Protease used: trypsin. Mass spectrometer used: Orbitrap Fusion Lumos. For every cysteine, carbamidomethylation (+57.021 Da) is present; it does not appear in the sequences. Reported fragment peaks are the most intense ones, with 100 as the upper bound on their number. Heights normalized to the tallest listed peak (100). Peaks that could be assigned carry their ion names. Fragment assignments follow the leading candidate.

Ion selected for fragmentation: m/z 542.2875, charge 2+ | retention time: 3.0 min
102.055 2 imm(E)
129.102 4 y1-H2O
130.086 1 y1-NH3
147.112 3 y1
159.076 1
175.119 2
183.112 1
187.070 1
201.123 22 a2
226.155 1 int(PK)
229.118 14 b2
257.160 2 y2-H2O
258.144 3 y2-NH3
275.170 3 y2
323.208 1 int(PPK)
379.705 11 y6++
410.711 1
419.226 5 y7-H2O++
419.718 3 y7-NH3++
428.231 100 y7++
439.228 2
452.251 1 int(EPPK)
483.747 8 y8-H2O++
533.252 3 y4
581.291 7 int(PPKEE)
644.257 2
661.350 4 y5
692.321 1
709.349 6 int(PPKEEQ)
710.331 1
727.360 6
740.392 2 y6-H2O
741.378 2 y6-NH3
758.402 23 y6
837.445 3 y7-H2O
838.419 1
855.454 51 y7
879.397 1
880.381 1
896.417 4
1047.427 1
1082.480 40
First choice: VEPPKEEQK (very strong)
Elemental formula: C47H78N12O17; Intensity explained: 81%; Bond coverage: 6 of 8; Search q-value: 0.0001; Residues whose order the peaks leave open: V1-E2